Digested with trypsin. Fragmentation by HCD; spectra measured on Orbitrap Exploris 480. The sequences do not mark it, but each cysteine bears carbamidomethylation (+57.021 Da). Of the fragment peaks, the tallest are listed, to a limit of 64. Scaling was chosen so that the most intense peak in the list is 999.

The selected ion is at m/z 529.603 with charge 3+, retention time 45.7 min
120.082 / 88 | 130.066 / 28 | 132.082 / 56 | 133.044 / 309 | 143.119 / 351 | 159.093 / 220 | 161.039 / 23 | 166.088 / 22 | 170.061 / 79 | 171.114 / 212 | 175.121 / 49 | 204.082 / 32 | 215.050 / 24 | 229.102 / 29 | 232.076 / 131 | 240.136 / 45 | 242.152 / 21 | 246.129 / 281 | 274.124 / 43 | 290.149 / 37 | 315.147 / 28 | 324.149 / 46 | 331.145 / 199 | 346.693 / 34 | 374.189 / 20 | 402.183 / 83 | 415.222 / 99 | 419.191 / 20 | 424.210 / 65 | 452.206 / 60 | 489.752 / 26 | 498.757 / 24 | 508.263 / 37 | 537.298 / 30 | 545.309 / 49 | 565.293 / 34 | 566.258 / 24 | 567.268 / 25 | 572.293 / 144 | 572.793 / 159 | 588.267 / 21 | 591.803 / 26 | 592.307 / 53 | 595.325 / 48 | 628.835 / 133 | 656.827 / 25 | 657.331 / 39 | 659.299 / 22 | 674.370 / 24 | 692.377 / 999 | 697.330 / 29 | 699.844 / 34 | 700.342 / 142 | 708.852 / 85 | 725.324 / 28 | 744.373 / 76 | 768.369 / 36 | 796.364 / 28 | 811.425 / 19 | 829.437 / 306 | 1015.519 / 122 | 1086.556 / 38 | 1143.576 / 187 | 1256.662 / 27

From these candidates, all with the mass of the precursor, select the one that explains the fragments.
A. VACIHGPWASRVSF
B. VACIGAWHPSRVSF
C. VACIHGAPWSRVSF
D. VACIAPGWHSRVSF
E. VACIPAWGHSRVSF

Candidate B. Matched b and y ions by option: 10 for A, 17 for B, 10 for C, 10 for D and 10 for E.

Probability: 99%
Fragment annotation: y1+ (166.088), y5+ (595.325), y6+ (692.377), y6++ (346.693), y7+ (829.437), y7++ (415.222), y8+ (1015.519), y8++ (508.263), y9+ (1086.556), y10+ (1143.576), y11+ (1256.662), y11++ (628.835), y12++ (708.852), y13++ (744.373), b2+ (171.114), b3+ (331.145), b6+ (572.293), y6-H2O+ (674.370), y7-H2O+ (811.425), y12-H2O++ (699.844), y12-NH3++ (700.342), a2+ (143.119), internal AC-CO (204.082), internal AC (232.076), internal IGA (242.152), internal CI-CO (246.129), internal CI (274.124), internal GAW (315.147), internal WH (324.149), internal ACIG (402.183), internal GAWH (452.206), imm F (120.082), imm C(cam) (133.044), imm W (159.093)